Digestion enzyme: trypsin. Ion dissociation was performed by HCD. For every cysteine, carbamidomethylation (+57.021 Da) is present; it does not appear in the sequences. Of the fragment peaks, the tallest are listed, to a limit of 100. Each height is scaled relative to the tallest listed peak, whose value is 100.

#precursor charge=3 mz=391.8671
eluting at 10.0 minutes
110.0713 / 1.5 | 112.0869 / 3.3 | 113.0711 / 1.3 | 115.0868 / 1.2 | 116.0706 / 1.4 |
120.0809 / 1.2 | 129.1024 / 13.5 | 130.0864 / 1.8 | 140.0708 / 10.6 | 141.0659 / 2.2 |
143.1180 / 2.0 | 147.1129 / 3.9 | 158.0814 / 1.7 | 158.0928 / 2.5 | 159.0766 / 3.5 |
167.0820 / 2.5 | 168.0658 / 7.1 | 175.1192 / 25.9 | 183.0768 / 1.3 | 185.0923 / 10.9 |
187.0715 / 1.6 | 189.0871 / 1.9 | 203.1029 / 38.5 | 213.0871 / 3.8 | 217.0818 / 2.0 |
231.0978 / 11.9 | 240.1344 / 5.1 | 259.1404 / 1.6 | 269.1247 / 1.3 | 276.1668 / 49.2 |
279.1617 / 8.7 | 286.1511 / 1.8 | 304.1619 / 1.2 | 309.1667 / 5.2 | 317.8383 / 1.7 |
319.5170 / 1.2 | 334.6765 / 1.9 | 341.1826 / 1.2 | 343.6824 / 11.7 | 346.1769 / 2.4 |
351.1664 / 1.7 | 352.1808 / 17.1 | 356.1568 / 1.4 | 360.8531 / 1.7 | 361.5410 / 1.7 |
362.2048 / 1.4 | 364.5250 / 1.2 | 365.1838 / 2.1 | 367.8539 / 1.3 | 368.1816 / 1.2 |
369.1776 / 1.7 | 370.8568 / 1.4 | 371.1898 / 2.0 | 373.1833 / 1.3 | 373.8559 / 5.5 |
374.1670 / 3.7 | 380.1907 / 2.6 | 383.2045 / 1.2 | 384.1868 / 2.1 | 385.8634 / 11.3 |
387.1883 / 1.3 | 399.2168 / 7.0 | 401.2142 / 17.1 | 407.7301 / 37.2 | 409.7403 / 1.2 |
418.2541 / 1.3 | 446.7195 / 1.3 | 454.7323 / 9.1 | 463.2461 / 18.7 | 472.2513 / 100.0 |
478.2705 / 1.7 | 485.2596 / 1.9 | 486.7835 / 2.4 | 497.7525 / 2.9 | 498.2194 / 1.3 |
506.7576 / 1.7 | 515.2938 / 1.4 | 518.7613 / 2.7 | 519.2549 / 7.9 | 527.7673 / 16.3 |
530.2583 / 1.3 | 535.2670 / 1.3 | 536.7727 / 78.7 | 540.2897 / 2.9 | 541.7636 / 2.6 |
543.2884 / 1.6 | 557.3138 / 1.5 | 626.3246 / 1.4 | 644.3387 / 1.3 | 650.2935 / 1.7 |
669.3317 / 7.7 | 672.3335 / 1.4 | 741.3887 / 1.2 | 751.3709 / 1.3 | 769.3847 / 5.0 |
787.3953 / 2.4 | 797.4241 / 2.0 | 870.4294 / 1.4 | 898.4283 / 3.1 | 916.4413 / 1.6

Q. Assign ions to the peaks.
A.
112.0869 → imm(R-NH3)
158.0928 → y1-NH3
175.1192 → y1
203.1029 → a2
213.0871 → b2-H2O
231.0978 → b2
279.1617 → y4 2+
286.1511 → y2-H2O
304.1619 → y2
334.6765 → y5-H2O 2+
343.6824 → y5 2+
369.1776 → internal EEK-H2O
383.2045 → y3-H2O
384.1868 → y3-NH3
385.8634 → p-H2O 3+
387.1883 → internal EEK
399.2168 → y6-NH3 2+
401.2142 → y3
407.7301 → y6 2+
463.2461 → y7-H2O 2+
472.2513 → y7 2+
527.7673 → y8-H2O 2+
536.7727 → y8 2+
540.2897 → y4-NH3
543.2884 → internal EKER
557.3138 → y4
669.3317 → y5-NH3
797.4241 → y6-NH3
870.4294 → b7

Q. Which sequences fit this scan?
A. TEEKERPER, confident

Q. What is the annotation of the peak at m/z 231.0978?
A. The ion observed at m/z 231.0978 is b2. It represents the first 2 residues (TE), charge 1+.